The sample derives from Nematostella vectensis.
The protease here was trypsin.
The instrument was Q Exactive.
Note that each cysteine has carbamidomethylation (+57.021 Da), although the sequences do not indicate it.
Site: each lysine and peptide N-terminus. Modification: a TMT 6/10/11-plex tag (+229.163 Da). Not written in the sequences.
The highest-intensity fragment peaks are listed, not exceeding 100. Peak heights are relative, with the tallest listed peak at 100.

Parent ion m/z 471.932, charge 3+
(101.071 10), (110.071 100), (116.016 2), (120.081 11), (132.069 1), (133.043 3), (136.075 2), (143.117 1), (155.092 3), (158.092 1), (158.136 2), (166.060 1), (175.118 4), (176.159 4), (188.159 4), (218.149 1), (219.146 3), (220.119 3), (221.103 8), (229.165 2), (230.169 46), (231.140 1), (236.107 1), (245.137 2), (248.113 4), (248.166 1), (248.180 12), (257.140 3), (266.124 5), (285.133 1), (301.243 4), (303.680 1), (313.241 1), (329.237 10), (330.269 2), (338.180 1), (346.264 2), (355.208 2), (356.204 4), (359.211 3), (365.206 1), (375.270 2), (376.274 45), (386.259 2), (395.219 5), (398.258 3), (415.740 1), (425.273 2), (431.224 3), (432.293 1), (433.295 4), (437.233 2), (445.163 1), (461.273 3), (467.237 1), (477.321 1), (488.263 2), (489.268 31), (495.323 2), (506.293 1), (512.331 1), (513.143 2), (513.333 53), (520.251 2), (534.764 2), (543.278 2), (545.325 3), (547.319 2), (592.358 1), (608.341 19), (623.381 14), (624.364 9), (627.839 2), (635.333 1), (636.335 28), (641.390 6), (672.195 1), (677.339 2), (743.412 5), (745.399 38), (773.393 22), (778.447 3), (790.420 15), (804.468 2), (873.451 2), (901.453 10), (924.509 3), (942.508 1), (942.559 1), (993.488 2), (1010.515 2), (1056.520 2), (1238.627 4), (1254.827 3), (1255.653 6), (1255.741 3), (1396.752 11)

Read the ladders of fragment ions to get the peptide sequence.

The precursor has m/z 471.932 and charge 3+, which gives a neutral mass of 1412.774 Da.

y ions read from the C-terminal end; the starting point is water plus a proton (19.018):
y1 376.274: +357.256 = K(+229.16)
y2 513.333: +137.059 = H
y3 641.390: +128.057 = Q
y4 778.447: +137.057 = H
From the end of the y ladder to the whole peptide (MH+): 635.33 = residues not identified by this step

Here is the b series, read from the N-terminus and starting from a proton (1.007):
b1 329.237: +328.230 = V with the terminal +229.16
b2 489.268: +160.031 = C(+57.02)
b3 636.335: +147.067 = F
b4 773.393: +137.058 = H
b5 901.453: +128.060 = Q
Last b ion to whole peptide (MH+, less water): 494.32 = perhaps H + K(+229.16) (order unknown)

Match: VCFHQHK, calculated mass 1412.775 Da.

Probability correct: 99%
Peak labels: {"H immonium": 110.07, "y2": 513.33, "intact tag": 230.17, "y1": 376.27, "a4": 745.40, "b2": 489.27, "b3": 636.34, "b4": 773.39, "a3": 608.34, "y3-H2O": 623.38, "F immonium": 120.08, "b1": 329.24, "b5": 901.45, "Q immonium": 101.07, "y3-NH3": 624.36, "y3": 641.39, "int HQ": 266.12, "a1": 301.24, "a2": 461.27, "y4": 778.45, "C(cam) immonium": 133.04, "int FH-CO": 257.14, "y6^2": 543.28, "y2-H2O": 495.32, "a5": 873.45, "y6-NH3^2": 534.76, "int CFH": 445.16, "int FH": 285.13}